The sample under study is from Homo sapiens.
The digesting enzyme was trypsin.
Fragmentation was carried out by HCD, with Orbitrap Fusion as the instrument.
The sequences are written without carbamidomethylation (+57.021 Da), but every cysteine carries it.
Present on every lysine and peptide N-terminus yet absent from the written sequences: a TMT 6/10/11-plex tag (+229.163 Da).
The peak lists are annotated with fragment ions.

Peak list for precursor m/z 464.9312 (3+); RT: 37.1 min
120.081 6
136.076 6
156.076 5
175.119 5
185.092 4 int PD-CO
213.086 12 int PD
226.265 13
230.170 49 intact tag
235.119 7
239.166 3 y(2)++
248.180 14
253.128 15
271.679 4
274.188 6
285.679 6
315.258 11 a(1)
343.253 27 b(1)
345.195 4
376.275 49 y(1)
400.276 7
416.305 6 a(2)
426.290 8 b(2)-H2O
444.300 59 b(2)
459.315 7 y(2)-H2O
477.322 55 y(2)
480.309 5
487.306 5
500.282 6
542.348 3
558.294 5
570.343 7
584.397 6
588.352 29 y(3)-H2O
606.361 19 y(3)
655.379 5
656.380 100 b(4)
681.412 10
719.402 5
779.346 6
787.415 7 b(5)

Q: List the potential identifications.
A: LTPDMETK [0.99]

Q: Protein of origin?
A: Integrator complex subunit 3 (INTS3, Q68E01), residues 306 to 313.